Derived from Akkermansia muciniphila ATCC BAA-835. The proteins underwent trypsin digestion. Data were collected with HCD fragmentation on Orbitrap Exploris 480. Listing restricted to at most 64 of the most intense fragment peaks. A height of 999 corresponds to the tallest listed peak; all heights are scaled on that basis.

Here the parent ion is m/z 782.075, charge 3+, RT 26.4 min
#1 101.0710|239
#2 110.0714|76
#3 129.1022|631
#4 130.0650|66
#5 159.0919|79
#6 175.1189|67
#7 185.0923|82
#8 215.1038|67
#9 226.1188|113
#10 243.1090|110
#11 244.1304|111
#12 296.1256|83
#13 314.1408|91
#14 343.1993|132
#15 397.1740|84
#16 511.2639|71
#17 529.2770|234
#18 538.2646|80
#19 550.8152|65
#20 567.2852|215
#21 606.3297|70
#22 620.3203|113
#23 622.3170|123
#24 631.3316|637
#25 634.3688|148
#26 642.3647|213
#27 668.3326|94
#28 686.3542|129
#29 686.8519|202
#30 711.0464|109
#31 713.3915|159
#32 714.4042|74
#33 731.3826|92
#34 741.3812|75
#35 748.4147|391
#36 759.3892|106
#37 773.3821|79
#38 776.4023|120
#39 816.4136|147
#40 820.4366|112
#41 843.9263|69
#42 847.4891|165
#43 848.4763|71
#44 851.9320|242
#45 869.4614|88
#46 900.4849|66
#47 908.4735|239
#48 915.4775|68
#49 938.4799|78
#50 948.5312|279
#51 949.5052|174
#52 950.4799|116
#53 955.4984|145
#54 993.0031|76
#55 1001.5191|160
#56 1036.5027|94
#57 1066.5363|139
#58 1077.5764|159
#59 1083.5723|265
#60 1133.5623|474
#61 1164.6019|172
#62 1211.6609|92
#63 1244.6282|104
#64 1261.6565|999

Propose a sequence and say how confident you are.
VDKWLANGAQPSETVNSMIRK
Conf.: near certain, 99%

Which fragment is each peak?
m/z 101.0710: Q immonium
m/z 129.1022: y1-H2O
m/z 159.0919: W immonium
m/z 185.0923: int(PS)
m/z 215.1038: b2
m/z 226.1188: int(QP)
m/z 243.1090: int(ANG)
m/z 244.1304: int(DK)
m/z 343.1993: b3
m/z 511.2639: b4-H2O
m/z 529.2770: b4
m/z 622.3170: y11-H2O++
m/z 631.3316: y11++
m/z 634.3688: y5
m/z 642.3647: b5
m/z 686.3542: y12-H2O++
m/z 686.8519: y12-NH3++
m/z 713.3915: b6
m/z 731.3826: y6-NH3
m/z 748.4147: y6
m/z 759.3892: y14++
m/z 776.4023: precursor-NH3+++
m/z 816.4136: y15++
m/z 847.4891: y7
m/z 851.9320: y16++
m/z 908.4735: y17++
m/z 938.4799: b9-NH3
m/z 948.5312: y8
m/z 955.4984: b9
m/z 993.0031: y18-NH3++
m/z 1001.5191: y18++
m/z 1066.5363: b10-NH3
m/z 1077.5764: y9
m/z 1083.5723: b10
m/z 1164.6019: y10
m/z 1244.6282: y11-NH3
m/z 1261.6565: y11

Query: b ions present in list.
b2, b3, b4, b5, b6, b9 and b10.

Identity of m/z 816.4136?
The peak at m/z 816.4136 is y15++: the last 15 residues (NGAQPSETVNSMIRK), charge 2+.

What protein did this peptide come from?
Small ribosomal subunit protein bS16 (rpsP, B2UMG5), residues 56 to 76.

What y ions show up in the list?
y5, y6, y7, y8, y9, y10, y11, y14, y15, y16, y17 and y18.